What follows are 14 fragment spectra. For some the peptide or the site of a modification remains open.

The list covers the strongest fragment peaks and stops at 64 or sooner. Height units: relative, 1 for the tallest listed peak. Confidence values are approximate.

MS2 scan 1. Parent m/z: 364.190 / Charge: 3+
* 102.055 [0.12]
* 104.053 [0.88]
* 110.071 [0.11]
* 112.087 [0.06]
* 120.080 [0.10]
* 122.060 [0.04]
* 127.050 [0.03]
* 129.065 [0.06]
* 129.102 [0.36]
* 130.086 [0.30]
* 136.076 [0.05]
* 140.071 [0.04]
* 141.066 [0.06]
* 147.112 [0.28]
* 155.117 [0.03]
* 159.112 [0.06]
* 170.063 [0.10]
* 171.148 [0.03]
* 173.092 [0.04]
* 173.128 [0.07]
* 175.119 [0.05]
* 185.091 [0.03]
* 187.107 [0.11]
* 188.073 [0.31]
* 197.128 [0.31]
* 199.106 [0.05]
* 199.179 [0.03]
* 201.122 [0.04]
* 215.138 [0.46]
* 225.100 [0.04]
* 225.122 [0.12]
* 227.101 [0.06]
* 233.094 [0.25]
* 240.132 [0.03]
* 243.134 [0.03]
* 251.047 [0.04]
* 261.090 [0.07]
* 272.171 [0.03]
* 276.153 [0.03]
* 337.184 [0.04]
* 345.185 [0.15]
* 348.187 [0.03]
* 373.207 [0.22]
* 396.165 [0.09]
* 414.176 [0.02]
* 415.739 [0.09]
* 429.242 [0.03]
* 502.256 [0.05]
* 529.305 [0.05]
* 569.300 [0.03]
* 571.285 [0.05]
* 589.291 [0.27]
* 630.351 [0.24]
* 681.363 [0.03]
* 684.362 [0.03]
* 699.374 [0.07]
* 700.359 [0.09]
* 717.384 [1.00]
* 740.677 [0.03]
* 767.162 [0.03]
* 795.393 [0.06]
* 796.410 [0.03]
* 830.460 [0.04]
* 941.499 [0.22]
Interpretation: none found

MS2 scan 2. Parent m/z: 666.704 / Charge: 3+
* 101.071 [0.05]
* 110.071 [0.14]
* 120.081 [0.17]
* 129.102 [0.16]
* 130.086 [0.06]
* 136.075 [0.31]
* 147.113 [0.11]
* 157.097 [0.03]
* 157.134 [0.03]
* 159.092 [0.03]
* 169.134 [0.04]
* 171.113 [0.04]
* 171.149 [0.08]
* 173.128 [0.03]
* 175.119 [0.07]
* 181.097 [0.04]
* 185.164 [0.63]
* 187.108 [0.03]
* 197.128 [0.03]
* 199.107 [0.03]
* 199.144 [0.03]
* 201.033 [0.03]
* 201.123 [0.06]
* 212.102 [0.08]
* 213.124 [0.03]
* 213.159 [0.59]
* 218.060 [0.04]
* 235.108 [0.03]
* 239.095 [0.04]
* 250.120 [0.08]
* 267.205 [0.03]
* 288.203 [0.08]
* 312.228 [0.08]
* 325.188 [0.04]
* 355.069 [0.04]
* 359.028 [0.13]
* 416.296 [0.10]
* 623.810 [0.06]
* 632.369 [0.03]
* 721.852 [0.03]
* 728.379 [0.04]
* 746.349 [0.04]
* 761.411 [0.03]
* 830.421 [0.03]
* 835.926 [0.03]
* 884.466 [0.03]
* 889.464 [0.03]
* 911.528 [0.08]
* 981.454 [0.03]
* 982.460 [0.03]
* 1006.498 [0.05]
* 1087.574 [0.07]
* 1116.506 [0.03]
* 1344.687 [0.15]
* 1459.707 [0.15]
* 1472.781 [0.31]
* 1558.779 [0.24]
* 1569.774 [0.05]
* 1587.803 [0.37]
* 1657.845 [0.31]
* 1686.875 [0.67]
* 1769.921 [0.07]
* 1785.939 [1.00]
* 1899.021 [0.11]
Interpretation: none found

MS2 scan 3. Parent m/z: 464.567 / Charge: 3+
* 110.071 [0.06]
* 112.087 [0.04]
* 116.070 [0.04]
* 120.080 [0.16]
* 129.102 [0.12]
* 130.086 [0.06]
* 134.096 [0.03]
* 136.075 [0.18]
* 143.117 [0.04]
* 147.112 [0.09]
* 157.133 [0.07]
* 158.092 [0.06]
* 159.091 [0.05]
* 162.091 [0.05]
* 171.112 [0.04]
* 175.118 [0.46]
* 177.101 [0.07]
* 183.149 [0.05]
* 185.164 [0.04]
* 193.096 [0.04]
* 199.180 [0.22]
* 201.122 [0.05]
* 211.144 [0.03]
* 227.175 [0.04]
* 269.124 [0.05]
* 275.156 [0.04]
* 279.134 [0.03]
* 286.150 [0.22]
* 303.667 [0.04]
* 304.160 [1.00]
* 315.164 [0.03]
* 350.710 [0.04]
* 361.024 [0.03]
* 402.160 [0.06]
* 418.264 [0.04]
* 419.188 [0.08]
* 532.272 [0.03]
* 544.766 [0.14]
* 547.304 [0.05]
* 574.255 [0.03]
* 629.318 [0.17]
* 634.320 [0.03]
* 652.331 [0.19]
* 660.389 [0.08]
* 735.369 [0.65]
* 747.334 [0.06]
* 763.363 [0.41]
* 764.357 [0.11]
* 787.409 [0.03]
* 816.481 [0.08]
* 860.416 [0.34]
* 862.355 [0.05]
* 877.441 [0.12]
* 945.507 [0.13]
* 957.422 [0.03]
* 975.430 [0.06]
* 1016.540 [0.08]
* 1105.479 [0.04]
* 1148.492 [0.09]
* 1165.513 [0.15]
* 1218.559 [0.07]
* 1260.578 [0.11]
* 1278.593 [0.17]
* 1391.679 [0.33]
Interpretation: IINVVGEPIDER with a calcium ion in place of two protons (+37.947 Da) (unlocalised), highly likely
Peak labels:
112.09 imm R-NH3
158.09 y1-NH3
175.12 y1
183.15 internal PI-CO
199.18 a2
211.14 internal PI
227.18 b2
286.15 y2-H2O
304.16 y2
315.16 y5²⁺
402.16 y3-NH3
419.19 y3
532.27 y4
574.26 y10-H2O²⁺
629.32 y5
735.37 a7
763.36 b7
860.42 b8
1148.49 y10-NH3
1165.51 y10
1260.58 y11-H2O
1278.59 y11
1391.68 p

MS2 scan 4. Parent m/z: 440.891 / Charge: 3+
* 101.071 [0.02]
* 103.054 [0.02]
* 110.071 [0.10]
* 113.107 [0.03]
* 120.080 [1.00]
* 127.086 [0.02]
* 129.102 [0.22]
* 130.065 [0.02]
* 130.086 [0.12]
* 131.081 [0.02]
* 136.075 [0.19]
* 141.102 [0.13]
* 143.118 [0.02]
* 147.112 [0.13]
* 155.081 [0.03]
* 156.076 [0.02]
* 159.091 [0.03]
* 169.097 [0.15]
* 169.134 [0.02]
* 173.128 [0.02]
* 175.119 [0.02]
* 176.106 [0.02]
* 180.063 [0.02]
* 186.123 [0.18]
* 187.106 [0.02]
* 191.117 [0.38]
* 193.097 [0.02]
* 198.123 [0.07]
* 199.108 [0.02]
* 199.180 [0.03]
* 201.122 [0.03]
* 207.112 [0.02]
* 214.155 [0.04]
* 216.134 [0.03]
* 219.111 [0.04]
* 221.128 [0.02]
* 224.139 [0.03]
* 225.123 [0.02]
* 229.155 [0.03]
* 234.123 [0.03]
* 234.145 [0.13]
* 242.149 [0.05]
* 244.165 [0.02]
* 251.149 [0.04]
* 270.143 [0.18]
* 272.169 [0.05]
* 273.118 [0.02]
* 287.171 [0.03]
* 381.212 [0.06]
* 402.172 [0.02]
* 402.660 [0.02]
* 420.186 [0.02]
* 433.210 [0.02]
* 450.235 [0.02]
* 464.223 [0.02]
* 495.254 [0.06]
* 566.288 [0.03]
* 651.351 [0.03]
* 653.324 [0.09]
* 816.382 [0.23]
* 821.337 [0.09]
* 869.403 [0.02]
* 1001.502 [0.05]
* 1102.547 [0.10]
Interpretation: AFTK[Carbamidomethyl]YSANFSK, highly likely
Peak labels:
120.08 imm F
129.10 y1-H2O
130.09 y1-NH3
136.08 imm Y
147.11 y1
191.12 a2
216.13 y2-H2O
219.11 b2
234.15 y2
273.12 internal SAN
287.17 internal TK[Carbamidomethyl]
381.21 y3
420.19 internal SANF
450.24 internal TK[Carbamidomethyl]Y
495.25 y4
566.29 y5
653.32 y6
816.38 y7
1001.50 y8
1102.55 y9

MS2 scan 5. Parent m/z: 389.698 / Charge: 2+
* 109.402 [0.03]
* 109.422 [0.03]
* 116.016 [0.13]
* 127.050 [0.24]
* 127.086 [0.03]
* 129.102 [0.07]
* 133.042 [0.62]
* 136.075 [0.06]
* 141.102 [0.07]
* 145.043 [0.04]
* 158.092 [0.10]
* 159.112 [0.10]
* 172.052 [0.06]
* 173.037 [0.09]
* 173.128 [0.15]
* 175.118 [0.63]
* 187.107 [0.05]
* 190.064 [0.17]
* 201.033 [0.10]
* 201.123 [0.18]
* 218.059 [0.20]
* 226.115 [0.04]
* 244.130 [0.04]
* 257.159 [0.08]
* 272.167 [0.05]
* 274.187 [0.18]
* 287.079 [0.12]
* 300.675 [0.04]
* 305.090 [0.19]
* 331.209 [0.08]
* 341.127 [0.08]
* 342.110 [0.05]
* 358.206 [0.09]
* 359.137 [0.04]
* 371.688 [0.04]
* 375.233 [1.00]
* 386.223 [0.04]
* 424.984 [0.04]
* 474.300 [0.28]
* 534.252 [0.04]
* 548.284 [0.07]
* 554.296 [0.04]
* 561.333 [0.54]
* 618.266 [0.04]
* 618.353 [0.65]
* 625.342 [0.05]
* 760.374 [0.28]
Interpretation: no peptide assigned

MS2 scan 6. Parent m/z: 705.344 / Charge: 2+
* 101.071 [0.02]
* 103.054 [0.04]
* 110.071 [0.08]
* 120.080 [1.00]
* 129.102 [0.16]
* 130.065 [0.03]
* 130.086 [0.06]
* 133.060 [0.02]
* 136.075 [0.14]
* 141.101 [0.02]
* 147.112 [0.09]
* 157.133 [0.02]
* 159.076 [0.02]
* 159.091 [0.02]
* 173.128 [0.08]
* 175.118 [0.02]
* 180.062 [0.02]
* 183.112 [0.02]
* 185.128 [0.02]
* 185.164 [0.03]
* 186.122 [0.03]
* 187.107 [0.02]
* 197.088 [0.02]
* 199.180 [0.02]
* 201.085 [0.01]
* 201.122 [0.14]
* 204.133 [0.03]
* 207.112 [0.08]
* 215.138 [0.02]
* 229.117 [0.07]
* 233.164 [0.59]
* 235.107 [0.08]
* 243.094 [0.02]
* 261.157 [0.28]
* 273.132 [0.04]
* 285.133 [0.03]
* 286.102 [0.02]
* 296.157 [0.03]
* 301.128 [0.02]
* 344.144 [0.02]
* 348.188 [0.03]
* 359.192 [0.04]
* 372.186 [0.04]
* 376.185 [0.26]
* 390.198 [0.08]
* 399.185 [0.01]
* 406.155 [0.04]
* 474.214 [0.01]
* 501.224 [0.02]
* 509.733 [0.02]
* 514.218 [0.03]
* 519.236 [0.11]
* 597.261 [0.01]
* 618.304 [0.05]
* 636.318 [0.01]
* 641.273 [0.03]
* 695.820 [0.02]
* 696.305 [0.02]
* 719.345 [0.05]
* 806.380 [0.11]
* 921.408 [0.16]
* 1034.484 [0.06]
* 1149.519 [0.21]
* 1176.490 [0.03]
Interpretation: FLDLDSTVEEGGK, more likely than not
Peak labels:
120.08 imm F
129.10 y1-H2O
130.09 y1-NH3
147.11 y1
173.13 internal TV-CO
183.11 internal TV-H2O
186.12 y2-H2O
187.11 y2-NH3
201.12 internal TV
204.13 y2
229.12 internal LD
233.16 a2
261.16 b2
344.14 internal DLD
348.19 a3
372.19 y4-H2O
376.19 b3
390.20 y4
501.22 y5-H2O
519.24 y5
618.30 y6
719.35 y7
806.38 y8
921.41 y9
1034.48 y10
1149.52 b10

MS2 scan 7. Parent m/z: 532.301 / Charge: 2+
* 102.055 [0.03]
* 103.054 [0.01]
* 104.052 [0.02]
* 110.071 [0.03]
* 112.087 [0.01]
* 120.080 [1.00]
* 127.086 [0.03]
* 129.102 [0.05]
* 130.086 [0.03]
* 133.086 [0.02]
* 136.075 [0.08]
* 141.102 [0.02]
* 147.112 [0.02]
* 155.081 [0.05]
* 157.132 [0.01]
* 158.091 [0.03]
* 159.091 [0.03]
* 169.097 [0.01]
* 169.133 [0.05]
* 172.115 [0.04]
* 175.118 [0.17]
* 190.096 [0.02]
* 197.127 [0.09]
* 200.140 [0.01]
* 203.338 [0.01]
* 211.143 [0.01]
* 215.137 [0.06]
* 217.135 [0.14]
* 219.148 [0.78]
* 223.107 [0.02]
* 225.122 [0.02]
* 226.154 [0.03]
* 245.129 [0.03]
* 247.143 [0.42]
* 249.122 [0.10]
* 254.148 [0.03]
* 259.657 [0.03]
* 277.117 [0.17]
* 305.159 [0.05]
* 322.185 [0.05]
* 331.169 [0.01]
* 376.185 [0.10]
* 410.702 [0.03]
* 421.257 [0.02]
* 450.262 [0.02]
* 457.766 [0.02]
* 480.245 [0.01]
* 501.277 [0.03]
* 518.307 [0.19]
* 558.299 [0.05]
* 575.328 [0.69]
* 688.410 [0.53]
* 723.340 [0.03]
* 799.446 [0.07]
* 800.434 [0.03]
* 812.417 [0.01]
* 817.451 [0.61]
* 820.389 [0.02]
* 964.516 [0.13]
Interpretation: none found

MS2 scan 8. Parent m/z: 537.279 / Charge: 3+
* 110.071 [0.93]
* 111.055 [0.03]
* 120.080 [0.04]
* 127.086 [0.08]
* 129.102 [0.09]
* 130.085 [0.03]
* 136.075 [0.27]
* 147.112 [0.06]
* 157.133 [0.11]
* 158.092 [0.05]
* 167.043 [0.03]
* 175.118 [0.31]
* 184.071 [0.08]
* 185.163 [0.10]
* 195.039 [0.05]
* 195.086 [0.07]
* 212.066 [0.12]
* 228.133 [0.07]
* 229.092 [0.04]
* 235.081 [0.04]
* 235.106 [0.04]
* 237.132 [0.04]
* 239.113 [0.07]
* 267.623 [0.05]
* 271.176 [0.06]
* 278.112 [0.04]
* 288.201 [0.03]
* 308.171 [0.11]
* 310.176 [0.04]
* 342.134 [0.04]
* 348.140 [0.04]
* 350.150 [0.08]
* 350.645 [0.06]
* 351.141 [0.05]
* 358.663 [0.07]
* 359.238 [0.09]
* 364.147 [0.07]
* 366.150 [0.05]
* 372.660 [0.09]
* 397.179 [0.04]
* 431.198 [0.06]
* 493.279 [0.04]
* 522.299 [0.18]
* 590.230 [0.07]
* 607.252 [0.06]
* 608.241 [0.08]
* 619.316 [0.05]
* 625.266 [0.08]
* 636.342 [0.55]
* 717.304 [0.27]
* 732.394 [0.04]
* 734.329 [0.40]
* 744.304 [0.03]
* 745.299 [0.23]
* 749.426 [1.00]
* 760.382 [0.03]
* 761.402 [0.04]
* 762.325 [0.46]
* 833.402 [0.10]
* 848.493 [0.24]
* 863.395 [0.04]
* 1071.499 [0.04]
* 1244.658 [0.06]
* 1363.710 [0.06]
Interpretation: unassigned

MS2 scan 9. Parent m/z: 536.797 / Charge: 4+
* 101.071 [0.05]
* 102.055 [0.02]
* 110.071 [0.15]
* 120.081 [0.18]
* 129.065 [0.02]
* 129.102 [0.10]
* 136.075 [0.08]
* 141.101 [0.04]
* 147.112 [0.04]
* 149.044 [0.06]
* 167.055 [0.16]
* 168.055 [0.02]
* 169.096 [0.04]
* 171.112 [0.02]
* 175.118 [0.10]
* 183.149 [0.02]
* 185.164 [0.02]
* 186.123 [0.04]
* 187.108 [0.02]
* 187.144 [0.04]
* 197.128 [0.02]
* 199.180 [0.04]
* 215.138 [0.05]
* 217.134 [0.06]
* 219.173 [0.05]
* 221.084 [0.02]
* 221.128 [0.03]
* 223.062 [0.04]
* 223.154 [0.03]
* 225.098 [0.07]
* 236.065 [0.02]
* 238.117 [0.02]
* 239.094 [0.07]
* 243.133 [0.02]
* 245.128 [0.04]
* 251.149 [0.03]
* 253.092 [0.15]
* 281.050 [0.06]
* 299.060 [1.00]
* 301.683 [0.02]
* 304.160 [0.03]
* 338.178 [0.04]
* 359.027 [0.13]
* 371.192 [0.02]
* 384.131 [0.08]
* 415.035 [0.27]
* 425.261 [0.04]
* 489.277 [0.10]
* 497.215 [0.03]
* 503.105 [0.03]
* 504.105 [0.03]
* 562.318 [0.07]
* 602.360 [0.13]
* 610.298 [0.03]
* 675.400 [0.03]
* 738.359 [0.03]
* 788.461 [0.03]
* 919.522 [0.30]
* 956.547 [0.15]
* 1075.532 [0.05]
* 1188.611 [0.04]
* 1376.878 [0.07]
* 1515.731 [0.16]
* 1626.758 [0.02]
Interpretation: DHMLLQLSHLPASVLK[Carbamidomethyl]ER, more likely than not
Peak labels:
101.07 imm Q
102.06 imm E
110.07 imm H
175.12 y1
225.10 a2
253.09 b2
301.68 y4²⁺
304.16 y2
338.18 internal LSH
384.13 b3
489.28 y3
497.22 b4
602.36 y4
610.30 b5
738.36 b6
788.46 y6
956.55 y8
1075.53 b9
1188.61 b10

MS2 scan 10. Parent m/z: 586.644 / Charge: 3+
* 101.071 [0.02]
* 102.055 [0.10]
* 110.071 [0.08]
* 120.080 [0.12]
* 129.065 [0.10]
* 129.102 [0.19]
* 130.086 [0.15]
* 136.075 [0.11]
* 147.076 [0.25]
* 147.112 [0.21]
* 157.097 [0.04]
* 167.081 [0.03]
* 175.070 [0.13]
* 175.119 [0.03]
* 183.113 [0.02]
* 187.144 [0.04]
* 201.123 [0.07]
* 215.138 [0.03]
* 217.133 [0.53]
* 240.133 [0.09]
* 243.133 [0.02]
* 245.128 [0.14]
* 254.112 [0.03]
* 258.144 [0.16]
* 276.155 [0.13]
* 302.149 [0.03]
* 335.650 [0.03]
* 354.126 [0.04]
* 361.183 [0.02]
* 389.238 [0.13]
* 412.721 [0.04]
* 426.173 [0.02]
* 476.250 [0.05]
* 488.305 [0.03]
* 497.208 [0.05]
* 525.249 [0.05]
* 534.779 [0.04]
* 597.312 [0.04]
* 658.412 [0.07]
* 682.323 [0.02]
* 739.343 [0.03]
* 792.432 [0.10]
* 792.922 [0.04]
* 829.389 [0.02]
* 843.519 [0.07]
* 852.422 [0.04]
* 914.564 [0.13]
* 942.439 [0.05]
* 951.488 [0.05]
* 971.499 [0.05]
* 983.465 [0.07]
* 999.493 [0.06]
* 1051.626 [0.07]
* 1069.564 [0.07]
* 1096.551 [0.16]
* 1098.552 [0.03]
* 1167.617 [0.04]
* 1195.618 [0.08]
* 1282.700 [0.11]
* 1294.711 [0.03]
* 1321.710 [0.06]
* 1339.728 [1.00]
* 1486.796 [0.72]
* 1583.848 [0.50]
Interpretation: SSPFGGSSHAK[Carbamidomethyl]GIVLEK, more likely than not
Peak labels:
102.06 imm E
110.07 imm H
120.08 imm F
129.10 y1-H2O
130.09 y1-NH3
147.08 a2
147.11 y1
175.07 b2
215.14 internal LE-CO
217.13 internal PF-CO
243.13 internal LE
245.13 internal PF
254.11 b3-H2O
258.14 y2-H2O
276.16 y2
302.15 internal PFG
389.24 y3
488.31 y4
658.41 y6
792.43 y15²⁺
843.52 y7
914.56 y8
1051.63 y9
1282.70 y12
1321.71 y13-H2O
1339.73 y13
1486.80 y14
1583.85 y15

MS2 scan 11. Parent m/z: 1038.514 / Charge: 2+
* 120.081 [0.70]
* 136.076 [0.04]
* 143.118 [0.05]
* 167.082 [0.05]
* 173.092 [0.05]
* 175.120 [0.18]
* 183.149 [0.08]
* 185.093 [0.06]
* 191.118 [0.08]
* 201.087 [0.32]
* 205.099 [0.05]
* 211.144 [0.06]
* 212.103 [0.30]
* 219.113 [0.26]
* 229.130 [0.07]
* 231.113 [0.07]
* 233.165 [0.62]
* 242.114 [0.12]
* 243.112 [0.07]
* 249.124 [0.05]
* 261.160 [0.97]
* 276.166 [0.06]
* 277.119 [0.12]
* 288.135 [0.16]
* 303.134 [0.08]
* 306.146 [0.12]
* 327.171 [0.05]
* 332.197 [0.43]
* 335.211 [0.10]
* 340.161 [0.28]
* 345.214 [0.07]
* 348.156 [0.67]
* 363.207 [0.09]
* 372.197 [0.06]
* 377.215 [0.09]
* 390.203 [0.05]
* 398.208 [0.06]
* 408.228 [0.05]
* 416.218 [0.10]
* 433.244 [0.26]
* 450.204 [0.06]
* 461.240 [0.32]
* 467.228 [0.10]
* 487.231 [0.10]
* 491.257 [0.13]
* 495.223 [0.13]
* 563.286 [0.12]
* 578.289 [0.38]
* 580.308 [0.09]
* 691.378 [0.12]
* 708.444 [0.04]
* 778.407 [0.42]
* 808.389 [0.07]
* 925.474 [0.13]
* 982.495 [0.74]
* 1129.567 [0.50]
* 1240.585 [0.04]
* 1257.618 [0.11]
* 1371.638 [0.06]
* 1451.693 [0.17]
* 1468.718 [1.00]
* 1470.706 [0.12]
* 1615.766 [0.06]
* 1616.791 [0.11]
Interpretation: unassigned

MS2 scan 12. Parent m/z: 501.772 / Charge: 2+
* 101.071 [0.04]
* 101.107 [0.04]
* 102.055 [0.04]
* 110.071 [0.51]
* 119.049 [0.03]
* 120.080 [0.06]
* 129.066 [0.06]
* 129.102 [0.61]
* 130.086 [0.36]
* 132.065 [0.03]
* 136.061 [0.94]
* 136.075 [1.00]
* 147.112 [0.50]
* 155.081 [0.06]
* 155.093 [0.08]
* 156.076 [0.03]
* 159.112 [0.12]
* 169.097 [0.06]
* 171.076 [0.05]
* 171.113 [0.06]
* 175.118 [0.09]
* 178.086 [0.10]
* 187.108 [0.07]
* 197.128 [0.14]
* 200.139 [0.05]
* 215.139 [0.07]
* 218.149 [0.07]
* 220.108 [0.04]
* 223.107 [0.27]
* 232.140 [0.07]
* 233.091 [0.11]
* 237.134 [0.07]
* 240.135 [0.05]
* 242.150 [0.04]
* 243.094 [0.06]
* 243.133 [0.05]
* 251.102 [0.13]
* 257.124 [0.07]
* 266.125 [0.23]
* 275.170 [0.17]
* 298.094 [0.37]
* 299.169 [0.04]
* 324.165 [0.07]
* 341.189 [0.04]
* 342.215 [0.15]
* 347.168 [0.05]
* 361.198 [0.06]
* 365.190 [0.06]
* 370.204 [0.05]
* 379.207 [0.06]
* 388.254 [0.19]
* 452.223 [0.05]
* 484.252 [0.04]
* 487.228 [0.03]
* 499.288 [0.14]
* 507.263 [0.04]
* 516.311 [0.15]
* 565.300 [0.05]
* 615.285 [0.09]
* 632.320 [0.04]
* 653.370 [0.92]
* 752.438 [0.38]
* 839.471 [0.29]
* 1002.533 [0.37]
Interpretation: YSVHQIGAK, almost certain
Peak labels:
101.07 imm Q
101.11 imm K
110.07 imm H
129.07 internal GA
129.10 y1-H2O
130.09 y1-NH3
136.08 imm Y
147.11 y1
159.11 internal SV-CO
169.10 internal SV-H2O
171.11 internal IG
187.11 internal SV
200.14 y2-H2O
218.15 y2
223.11 a2
233.09 b2-H2O
237.13 internal VH
242.15 internal QI
251.10 b2
266.13 internal HQ
275.17 y3
299.17 internal QIG
324.17 internal SVH
365.19 internal VHQ
370.20 internal QIGA
379.21 internal HQI
388.25 y4
452.22 internal SVHQ
487.23 b4
499.29 y5-NH3
516.31 y5
615.29 b5
653.37 y6
752.44 y7
839.47 y8
1002.53 p

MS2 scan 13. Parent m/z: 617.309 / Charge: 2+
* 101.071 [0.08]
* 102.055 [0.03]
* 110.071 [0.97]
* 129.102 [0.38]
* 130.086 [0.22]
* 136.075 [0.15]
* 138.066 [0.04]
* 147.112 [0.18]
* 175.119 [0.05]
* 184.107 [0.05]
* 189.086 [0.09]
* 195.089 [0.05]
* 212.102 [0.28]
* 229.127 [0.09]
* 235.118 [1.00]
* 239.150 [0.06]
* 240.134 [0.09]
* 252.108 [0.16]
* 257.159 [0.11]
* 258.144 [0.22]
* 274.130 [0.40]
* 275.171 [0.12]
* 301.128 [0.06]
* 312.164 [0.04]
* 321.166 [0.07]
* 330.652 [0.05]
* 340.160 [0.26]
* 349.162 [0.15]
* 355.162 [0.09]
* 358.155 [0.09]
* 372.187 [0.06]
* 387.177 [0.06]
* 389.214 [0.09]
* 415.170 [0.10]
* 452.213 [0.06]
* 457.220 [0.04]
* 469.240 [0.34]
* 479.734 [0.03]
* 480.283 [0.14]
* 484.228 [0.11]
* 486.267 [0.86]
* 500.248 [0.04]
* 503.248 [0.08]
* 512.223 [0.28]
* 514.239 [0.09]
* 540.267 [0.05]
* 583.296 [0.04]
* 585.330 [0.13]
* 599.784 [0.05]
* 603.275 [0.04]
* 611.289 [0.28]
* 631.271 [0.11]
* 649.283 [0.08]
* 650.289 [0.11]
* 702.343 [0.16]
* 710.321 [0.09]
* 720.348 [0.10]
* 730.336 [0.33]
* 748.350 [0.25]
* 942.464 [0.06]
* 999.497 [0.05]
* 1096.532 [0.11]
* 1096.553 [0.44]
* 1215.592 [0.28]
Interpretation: HPGGHYVPNQK, almost certain
Peak labels:
101.07 imm Q
110.07 imm H
129.10 y1-H2O
130.09 y1-NH3
136.08 imm Y
147.11 y1
184.11 internal PN-CO
195.09 internal GH
212.10 internal PN
235.12 b2
252.11 internal GGH
257.16 y2-H2O
258.14 y2-NH3
274.13 b3-H2O
275.17 y2
301.13 internal HY
321.17 a4
340.16 internal PNQ
349.16 b4
372.19 y3-NH3
389.21 y3
415.17 internal GGHY
457.22 internal GHYV
469.24 y4-NH3
486.27 y4
500.25 y9²⁺
512.22 internal PGGHY
540.27 y10-NH3²⁺
585.33 y5
611.29 internal PGGHYV
631.27 b6-H2O
649.28 b6
730.34 b7-H2O
748.35 b7
999.50 y9
1096.55 y10

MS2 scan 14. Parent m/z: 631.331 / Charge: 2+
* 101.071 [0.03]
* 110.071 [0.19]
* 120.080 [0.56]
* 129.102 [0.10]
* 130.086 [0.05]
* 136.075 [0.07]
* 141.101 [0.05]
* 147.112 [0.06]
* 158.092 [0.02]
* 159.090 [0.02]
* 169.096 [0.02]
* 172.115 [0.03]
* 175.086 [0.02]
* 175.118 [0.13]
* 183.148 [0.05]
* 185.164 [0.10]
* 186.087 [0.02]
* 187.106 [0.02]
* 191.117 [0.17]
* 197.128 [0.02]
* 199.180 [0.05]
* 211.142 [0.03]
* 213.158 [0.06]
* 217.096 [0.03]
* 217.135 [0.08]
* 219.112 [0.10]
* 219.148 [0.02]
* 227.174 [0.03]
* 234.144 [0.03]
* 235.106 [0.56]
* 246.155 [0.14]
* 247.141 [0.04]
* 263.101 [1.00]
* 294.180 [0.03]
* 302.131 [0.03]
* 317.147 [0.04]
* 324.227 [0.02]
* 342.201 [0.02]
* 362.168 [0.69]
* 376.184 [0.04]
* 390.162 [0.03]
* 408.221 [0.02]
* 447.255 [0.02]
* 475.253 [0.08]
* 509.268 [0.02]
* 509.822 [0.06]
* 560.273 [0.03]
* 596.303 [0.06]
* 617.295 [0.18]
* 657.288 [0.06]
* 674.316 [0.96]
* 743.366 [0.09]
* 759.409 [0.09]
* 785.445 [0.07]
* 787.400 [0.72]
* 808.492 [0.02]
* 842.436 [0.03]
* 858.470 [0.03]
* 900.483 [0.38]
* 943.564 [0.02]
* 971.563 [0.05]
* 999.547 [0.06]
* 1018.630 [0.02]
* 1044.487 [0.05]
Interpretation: unassigned

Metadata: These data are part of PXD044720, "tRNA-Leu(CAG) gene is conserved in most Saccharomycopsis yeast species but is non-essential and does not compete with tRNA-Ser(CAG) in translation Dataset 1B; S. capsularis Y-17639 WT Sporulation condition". Derived from Saccharomycopsis capsularis. The protein sample was treated with trypsin for digestion. For these measurements the instrument was Q Exactive. These are deconvoluted peaks, so an ion of higher charge, the precursor included, can appear at its 1+ m/z.